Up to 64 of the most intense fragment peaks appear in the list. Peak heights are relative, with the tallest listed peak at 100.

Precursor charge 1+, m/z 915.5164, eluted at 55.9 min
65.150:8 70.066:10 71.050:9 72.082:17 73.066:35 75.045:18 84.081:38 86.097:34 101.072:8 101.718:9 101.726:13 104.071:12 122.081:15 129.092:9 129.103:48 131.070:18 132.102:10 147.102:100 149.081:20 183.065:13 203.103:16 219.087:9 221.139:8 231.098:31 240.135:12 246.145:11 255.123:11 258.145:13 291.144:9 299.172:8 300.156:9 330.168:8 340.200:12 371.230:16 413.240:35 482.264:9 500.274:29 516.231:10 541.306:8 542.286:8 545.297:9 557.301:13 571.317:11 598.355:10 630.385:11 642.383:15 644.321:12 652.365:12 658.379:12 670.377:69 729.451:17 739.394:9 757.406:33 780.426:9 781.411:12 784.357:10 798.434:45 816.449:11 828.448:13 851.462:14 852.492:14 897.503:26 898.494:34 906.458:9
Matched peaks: 246.145 y(2), 545.297 y(5), 658.379 y(6), 258.145 b(2), 371.230 b(3), 500.274 b(4), 557.301 b(5), 670.377 b(6), 798.434 b(7), 482.264 b(4)-H2O, 652.365 b(6)-H2O, 780.426 b(7)-H2O, 781.411 b(7)-NH3, 642.383 a(6), 897.503 precursor-H2O, 898.494 precursor-NH3, 299.172 int(GLQ), 300.156 int(LEG), 413.240 int(LEGL), 72.082 immonium V, 84.081 immonium K-NH3, 86.097 immonium L/I, 101.072 immonium Q
ID: KELEGLQV
Certainty: 99%
Modifications: none
Chemical formula: C40H70N10O14
Calculated mass: 914.5073 Da
Backbone bonds with an ion: 6 of 7
Protein's organism: Homo sapiens
Order taken from the database: K1-E2

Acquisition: The sample was sourced from Homo sapiens. The sample: strain: HMy2.C1R transfected with HLA-B*40:02; material: B lymphoblastoid cells; extract: HLA class I-bound peptides (W6/32 immunoaffinity, acid elution). Digestion enzyme: none used. Setup: Q Exactive, HCD.